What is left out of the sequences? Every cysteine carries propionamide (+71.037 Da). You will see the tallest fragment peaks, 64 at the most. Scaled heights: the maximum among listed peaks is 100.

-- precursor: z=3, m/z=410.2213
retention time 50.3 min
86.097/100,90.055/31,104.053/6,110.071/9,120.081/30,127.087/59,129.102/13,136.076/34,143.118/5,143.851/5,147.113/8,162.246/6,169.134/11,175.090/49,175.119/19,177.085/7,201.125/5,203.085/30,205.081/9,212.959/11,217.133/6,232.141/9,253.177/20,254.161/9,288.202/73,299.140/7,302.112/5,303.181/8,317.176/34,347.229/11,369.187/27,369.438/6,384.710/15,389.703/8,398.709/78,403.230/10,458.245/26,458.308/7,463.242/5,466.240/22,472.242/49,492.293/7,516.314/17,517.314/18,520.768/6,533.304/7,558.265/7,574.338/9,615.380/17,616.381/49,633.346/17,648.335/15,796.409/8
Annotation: 86.097 is L/I immonium | 90.055 is y1 | 110.071 is H immonium | 120.081 is F immonium | 136.076 is Y immonium | 317.176 is b5++ | 389.703 is b6-H2O++ | 398.709 is b6++ | 463.242 is b7-H2O++ | 472.242 is b7++ | 520.768 is b8++ | 633.346 is b5 | 796.409 is b6
Peptide matches:
- ERLPHYFPVA, 0.95
Molecular formula: C59H85N15O14 | Calculated monoisotopic mass: 1227.6400 Da | Explained intensity: 39% | Bonds covered: 5 of 9 | Protein: ADP-ribose glycohydrolase MACROD1 (MACROD1, Q2KHU5) | Species: Bos taurus | Order taken from the database: E1-H5
Probably co-isolated: RPDPIDWSLK/3 at m/z 409.56, with 147.113 is y1 | 254.161 is b2 | 347.229 is y3 | 369.187 is b3 | 466.240 is b4 | 533.304 is y4 | 648.335 is y5

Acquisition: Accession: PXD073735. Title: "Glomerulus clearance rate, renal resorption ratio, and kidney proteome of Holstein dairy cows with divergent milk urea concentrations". Species: Bos taurus. Experimental condition: strain: German Holstein; material: kidney cortex and medulla; medium: total mixed ration, 15% crude protein. Digestion was done with trypsin. The peptides were measured on Q Exactive HF.